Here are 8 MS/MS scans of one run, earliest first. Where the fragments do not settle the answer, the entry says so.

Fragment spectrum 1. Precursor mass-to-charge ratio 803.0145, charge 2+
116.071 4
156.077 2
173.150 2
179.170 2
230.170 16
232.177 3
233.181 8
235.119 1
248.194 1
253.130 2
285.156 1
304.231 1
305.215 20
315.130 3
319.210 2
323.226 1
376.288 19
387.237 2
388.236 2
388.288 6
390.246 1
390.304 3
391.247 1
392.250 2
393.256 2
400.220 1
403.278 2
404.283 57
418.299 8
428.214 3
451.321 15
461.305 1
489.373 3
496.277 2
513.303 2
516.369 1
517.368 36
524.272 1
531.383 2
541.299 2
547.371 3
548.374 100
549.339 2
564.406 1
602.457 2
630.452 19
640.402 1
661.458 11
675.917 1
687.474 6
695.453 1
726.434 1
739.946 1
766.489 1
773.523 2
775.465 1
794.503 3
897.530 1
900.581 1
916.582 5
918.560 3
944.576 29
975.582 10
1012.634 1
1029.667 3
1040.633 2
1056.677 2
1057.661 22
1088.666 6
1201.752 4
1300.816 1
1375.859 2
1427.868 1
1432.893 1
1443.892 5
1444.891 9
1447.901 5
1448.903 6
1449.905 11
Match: [TMTpro]-VILGNE[Methyl]LPK[TMTpro]
Conf.: strong, 90%
Formula: C62[13C]14H131N13[15N]4O19
Marked peaks: [(451.321, "y1"), (548.374, "y2"), (661.458, "y3"), (918.560, "y5"), (975.582, "y6"), (1088.666, "y7"), (1201.752, "y8"), (404.283, "b1"), (517.368, "b2"), (630.452, "b3"), (687.474, "b4"), (944.576, "b6"), (1057.661, "b7"), (1040.633, "b7-NH3"), (376.288, "a1"), (489.373, "a2"), (602.457, "a3"), (916.582, "a6"), (1029.667, "a7"), (794.503, "prec-NH3++"), (285.156, "int LGN"), (315.130, "int GNE[Methyl]"), (428.214, "int LGNE[Methyl]"), (305.215, "tag ion")]

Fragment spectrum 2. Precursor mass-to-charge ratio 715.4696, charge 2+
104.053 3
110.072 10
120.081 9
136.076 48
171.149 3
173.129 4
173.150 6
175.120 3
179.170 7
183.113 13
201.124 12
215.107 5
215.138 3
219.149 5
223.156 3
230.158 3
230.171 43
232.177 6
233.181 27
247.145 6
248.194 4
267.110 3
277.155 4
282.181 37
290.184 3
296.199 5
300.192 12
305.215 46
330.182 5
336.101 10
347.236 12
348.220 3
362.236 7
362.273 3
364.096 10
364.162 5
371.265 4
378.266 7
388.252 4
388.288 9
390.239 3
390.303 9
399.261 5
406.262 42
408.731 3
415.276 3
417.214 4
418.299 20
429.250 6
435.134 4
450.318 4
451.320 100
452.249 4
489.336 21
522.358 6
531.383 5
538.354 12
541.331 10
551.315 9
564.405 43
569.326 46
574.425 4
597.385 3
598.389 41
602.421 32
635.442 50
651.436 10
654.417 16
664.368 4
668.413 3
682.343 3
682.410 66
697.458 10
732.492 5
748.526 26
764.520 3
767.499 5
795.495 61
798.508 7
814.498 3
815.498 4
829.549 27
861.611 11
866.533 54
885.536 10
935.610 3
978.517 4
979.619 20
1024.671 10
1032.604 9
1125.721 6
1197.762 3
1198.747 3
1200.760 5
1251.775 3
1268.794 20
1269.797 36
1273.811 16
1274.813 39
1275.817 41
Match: [TMTpro]-TYLLALK[TMTpro]
Conf.: very strong, 99%
Formula: C56[13C]14H118N10[15N]4O16
Termini: one end was not made by the enzyme
Marked peaks: [(451.320, "y1"), (564.405, "y2"), (635.442, "y3"), (748.526, "y4"), (861.611, "y5"), (1024.671, "y6"), (406.262, "b1"), (569.326, "b2"), (682.410, "b3"), (795.495, "b4"), (866.533, "b5"), (979.619, "b6"), (551.315, "b2-H2O"), (378.266, "a1"), (541.331, "a2"), (654.417, "a3"), (767.499, "a4"), (277.155, "int YL"), (390.239, "int YLL"), (136.076, "imm Y"), (305.215, "tag ion")]

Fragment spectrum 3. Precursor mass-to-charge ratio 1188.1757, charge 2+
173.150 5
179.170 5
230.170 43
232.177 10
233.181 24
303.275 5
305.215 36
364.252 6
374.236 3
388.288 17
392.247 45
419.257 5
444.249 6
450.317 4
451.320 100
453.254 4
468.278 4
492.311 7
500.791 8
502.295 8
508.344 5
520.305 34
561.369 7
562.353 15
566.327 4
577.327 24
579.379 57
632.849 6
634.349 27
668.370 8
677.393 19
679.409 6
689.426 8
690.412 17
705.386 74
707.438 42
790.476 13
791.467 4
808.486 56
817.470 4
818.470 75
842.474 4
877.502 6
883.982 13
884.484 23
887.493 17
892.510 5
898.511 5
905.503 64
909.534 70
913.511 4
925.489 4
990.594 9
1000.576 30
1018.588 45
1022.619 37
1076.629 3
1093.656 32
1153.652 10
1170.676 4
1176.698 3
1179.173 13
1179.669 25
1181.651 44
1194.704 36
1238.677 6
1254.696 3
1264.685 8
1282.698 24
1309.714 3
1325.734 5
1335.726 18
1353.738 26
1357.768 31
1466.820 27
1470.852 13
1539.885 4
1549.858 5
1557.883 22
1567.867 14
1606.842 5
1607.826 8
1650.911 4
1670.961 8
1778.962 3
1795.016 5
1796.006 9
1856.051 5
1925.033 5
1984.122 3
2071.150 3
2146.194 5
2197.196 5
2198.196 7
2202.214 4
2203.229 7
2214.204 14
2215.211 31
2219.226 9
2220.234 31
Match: [TMTpro]-SQGGALSLYTALTTQQK[TMTpro]
Conf.: very strong, 99%
Formula: C92[13C]14H177N23[15N]4O33
Termini: one end was not made by the enzyme
Marked peaks: [(451.320, "y1"), (579.379, "y2"), (707.438, "y3"), (808.486, "y4"), (909.534, "y5"), (1022.619, "y6"), (1093.656, "y7"), (1194.704, "y8"), (1357.768, "y9"), (1470.852, "y10"), (1557.883, "y11"), (1670.961, "y12"), (1856.051, "y15"), (1984.122, "y16"), (392.247, "b1"), (520.305, "b2"), (577.327, "b3"), (634.349, "b4"), (705.386, "b5"), (818.470, "b6"), (905.503, "b7"), (1018.588, "b8"), (1181.651, "b9"), (1282.698, "b10"), (1353.738, "b11"), (1466.820, "b12"), (1567.867, "b13"), (1925.033, "b16"), (561.369, "y2-H2O"), (562.353, "y2-NH3"), (689.426, "y3-H2O"), (690.412, "y3-NH3"), (790.476, "y4-H2O"), (791.467, "y4-NH3"), (892.510, "y5-NH3"), (1076.629, "y7-NH3"), (1176.698, "y8-H2O"), (1539.885, "y11-H2O"), (502.295, "b2-H2O"), (887.493, "b7-H2O"), (1000.576, "b8-H2O"), (1264.685, "b10-H2O"), (1335.726, "b11-H2O"), (1549.858, "b13-H2O"), (1650.911, "b14-H2O"), (1778.962, "b15-H2O"), (364.252, "a1"), (492.311, "a2"), (677.393, "a5"), (877.502, "a7"), (990.594, "a8"), (1153.652, "a9"), (1254.696, "a10"), (1325.734, "a11"), (1179.173, "prec-H2O++"), (1179.669, "prec-NH3++"), (444.249, "int LTTQ"), (305.215, "tag ion")]

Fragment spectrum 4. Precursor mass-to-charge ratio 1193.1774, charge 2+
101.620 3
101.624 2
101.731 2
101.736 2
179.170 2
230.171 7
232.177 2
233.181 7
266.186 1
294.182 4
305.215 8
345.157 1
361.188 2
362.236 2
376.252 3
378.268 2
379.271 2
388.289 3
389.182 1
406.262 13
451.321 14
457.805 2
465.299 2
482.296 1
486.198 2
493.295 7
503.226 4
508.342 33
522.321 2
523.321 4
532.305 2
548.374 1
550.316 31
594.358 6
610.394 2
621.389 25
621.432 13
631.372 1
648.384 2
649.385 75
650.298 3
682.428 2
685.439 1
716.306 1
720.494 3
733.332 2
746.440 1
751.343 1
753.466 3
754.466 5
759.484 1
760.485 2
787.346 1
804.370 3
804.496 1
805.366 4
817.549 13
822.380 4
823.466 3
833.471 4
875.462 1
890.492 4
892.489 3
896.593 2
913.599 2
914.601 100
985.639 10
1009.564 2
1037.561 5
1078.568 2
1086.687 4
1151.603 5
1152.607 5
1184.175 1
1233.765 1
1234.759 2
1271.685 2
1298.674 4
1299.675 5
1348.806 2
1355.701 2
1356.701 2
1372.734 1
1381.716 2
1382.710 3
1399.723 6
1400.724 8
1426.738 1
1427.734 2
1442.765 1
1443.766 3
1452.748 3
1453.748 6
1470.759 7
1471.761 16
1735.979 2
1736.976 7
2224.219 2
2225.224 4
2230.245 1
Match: [TMTpro]-TSGVPSGFNFTAPPVLGK[TMTpro] with an M+1 precursor
Conf.: strong, 90%
Formula: C98[13C]14H176N22[15N]4O30
Marked peaks: [(451.321, "y1"), (508.342, "y2"), (621.432, "y3"), (720.494, "y4"), (817.549, "y5"), (914.601, "y6"), (985.639, "y7"), (1086.687, "y8"), (1233.765, "y9"), (1735.979, "y14"), (406.262, "b1"), (493.295, "b2"), (550.316, "b3"), (649.385, "b4"), (746.440, "b5"), (833.471, "b6"), (890.492, "b7"), (1037.561, "b8"), (1151.603, "b9"), (1298.674, "b10"), (1399.723, "b11"), (1470.759, "b12"), (532.305, "b3-H2O"), (631.372, "b4-H2O"), (1381.716, "b11-H2O"), (1452.748, "b12-H2O"), (378.268, "a1"), (465.299, "a2"), (522.321, "a3"), (621.389, "a4"), (1009.564, "a8"), (1442.765, "a12"), (1184.175, "prec-NH3++"), (294.182, "int PPV"), (389.182, "int PSGF"), (503.226, "int PSGFN"), (650.298, "int PSGFNF"), (305.215, "tag ion"), (523.321, "a3 iso1"), (1152.607, "b9 iso1"), (1234.759, "y9 iso1"), (1299.675, "b10 iso1"), (1382.710, "b11-H2O iso1"), (1400.724, "b11 iso1"), (1443.766, "a12 iso1"), (1453.748, "b12-H2O iso1"), (1471.761, "b12 iso1"), (1736.976, "y14 iso1")]

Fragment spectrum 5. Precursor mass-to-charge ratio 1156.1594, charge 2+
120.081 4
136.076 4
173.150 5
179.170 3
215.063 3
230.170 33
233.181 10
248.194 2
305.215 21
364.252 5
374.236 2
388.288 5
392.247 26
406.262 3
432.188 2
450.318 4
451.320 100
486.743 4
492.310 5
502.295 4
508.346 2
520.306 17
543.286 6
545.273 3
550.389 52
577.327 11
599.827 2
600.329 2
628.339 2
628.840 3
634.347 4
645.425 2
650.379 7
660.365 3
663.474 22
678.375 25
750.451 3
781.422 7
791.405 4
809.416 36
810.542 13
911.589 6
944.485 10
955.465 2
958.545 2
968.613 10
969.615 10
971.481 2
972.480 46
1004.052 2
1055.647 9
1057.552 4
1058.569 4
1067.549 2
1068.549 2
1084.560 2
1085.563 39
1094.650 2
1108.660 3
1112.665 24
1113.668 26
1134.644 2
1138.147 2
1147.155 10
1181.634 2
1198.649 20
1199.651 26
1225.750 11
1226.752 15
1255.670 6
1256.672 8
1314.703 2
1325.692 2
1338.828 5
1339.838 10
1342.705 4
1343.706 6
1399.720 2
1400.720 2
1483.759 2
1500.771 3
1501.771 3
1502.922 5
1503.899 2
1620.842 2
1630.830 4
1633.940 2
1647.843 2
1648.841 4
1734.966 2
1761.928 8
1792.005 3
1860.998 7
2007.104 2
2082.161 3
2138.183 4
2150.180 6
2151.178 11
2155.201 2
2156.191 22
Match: [TMTpro]-SQGTMYLLGSGTFIVK[TMTpro] with an M+1 precursor
Conf.: very strong, 99%
Formula: C93[13C]14H174N20[15N]4O29S
Marked peaks: [(451.320, "y1"), (550.389, "y2"), (663.474, "y3"), (810.542, "y4"), (911.589, "y5"), (968.613, "y6"), (1055.647, "y7"), (1112.665, "y8"), (1225.750, "y9"), (1338.828, "y10"), (392.247, "b1"), (520.306, "b2"), (577.327, "b3"), (678.375, "b4"), (809.416, "b5"), (972.480, "b6"), (1085.563, "b7"), (1198.649, "b8"), (1255.670, "b9"), (1342.705, "b10"), (1399.720, "b11"), (1500.771, "b12"), (1647.843, "b13"), (1094.650, "y8-H2O"), (502.295, "b2-H2O"), (660.365, "b4-H2O"), (791.405, "b5-H2O"), (1067.549, "b7-H2O"), (364.252, "a1"), (492.310, "a2"), (650.379, "a4"), (781.422, "a5"), (944.485, "a6"), (1314.703, "a10"), (120.081, "imm F"), (136.076, "imm Y"), (305.215, "tag ion"), (969.615, "y6 iso1"), (1068.549, "b7-H2O iso1"), (1113.668, "y8 iso1"), (1199.651, "b8 iso1"), (1226.752, "y9 iso1"), (1256.672, "b9 iso1"), (1339.838, "y10 iso1"), (1343.706, "b10 iso1"), (1400.720, "b11 iso1"), (1501.771, "b12 iso1"), (1648.841, "b13 iso1")]

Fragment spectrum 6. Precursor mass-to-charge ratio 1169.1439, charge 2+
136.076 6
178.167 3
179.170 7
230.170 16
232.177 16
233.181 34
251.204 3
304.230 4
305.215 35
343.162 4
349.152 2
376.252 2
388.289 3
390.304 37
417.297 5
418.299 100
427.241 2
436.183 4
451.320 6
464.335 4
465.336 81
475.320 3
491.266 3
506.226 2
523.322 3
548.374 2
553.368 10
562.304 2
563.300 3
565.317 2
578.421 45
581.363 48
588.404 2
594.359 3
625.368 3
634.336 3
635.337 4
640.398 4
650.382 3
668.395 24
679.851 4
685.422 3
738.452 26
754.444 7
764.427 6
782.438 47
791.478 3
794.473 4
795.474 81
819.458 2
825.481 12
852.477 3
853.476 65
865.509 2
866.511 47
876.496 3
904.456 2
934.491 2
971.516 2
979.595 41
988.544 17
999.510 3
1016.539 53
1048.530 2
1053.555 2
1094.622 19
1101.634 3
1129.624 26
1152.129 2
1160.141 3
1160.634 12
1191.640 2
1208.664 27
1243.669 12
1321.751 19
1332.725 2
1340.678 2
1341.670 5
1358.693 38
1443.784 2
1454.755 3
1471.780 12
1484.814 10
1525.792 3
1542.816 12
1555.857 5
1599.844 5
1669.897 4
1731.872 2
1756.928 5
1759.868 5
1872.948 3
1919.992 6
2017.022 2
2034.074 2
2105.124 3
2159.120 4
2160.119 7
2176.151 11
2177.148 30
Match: [TMTpro]-LYSNAYLNDLAGC[Propionamide]IK[TMTpro]
Conf.: moderate, 75%
Marked peaks: [(451.320, "y1"), (738.452, "y3"), (795.474, "y4"), (866.511, "y5"), (979.595, "y6"), (1094.622, "y7"), (1208.664, "y8"), (1321.751, "y9"), (1484.814, "y10"), (1555.857, "y11"), (1669.897, "y12"), (1756.928, "y13"), (1919.992, "y14"), (418.299, "b1"), (581.363, "b2"), (668.395, "b3"), (782.438, "b4"), (853.476, "b5"), (1016.539, "b6"), (1129.624, "b7"), (1243.669, "b8"), (1358.693, "b9"), (1471.780, "b10"), (1542.816, "b11"), (1599.844, "b12"), (1191.640, "y8-NH3"), (650.382, "b3-H2O"), (764.427, "b4-H2O"), (999.510, "b6-NH3"), (1340.678, "b9-H2O"), (1341.670, "b9-NH3"), (1454.755, "b10-NH3"), (1525.792, "b11-NH3"), (390.304, "a1"), (553.368, "a2"), (640.398, "a3"), (754.444, "a4"), (825.481, "a5"), (988.544, "a6"), (1101.634, "a7"), (1443.784, "a10"), (1160.141, "prec-H2O++"), (1160.634, "prec-NH3++"), (343.162, "int LND"), (349.152, "int NAY"), (436.183, "int YSNA"), (506.226, "int YLND"), (136.076, "imm Y"), (305.215, "tag ion")]

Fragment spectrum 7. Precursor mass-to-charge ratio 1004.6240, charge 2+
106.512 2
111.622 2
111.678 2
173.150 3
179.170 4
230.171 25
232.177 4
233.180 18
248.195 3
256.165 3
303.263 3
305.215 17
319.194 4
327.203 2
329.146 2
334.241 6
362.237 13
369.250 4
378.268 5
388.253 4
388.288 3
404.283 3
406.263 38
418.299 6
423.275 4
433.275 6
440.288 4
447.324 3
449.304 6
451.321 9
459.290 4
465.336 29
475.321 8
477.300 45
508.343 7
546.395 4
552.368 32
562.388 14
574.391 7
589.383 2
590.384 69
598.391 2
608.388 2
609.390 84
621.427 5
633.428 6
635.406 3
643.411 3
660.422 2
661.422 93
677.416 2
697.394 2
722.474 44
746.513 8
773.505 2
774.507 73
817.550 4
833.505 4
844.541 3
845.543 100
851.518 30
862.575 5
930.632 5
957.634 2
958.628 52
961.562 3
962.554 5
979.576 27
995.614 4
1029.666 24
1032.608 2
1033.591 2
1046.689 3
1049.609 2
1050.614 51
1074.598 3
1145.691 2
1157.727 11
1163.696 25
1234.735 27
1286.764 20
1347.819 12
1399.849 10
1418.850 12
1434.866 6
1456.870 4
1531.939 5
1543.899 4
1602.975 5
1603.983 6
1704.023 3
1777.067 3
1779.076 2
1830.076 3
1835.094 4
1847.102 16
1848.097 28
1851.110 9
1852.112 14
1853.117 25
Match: no reliable match

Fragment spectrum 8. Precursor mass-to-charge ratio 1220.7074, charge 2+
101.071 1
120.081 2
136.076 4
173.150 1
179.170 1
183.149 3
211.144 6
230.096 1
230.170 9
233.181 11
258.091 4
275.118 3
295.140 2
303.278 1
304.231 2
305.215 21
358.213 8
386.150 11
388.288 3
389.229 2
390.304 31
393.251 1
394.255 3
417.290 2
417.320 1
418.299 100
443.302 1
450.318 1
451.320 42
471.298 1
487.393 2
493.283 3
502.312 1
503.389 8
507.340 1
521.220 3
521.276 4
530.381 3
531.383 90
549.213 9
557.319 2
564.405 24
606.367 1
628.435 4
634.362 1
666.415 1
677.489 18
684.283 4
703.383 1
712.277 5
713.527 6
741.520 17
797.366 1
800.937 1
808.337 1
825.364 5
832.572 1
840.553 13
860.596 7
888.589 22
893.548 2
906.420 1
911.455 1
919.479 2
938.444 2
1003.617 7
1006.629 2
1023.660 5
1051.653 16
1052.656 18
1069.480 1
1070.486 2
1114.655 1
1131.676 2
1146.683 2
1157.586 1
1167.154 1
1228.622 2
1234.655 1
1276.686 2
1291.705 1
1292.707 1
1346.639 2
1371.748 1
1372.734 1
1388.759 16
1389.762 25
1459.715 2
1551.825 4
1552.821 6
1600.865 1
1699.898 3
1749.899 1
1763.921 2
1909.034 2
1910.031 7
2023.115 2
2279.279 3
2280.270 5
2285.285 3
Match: [TMTpro]-ILPLFYPC[Carbamidomethyl]QYYLLK[TMTpro] with an M+1 precursor
Conf.: very strong, 99%
Formula: C108[13C]14H185N19[15N]4O26S
Marked peaks: [(451.320, "y1"), (564.405, "y2"), (677.489, "y3"), (840.553, "y4"), (1003.617, "y5"), (1131.676, "y6"), (1291.705, "y7"), (1388.759, "y8"), (1551.825, "y9"), (1909.034, "y12"), (418.299, "b1"), (531.383, "b2"), (628.435, "b3"), (741.520, "b4"), (888.589, "b5"), (1051.653, "b6"), (1114.655, "y6-NH3"), (390.304, "a1"), (503.389, "a2"), (713.527, "a4"), (860.596, "a5"), (1023.660, "a6"), (183.149, "int LP-CO"), (211.144, "int LP"), (230.096, "int PC[Carbamidomethyl]-CO"), (258.091, "int PC[Carbamidomethyl]"), (358.213, "int PLF"), (386.150, "int PC[Carbamidomethyl]Q"), (471.298, "int LPLF"), (521.276, "int PLFY"), (549.213, "int YPC[Carbamidomethyl]Q"), (712.277, "int PC[Carbamidomethyl]QYY"), (825.364, "int PC[Carbamidomethyl]QYYL"), (101.071, "imm Q"), (120.081, "imm F"), (136.076, "imm Y"), (305.215, "tag ion"), (1052.656, "b6 iso1"), (1292.707, "y7 iso1"), (1389.762, "y8 iso1"), (1552.821, "y9 iso1"), (1910.031, "y12 iso1")]

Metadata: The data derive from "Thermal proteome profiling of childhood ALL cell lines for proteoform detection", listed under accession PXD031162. The sample comes from Homo sapiens. Sample conditions: material: cells; health: childhood B cell precursor acute lymphoblastic leukemia; extract: soluble protein after heat treatment; fraction: 56. The peptides result from digestion with trypsin. The instrument was Q Exactive HF, and the fragmentation method was HCD.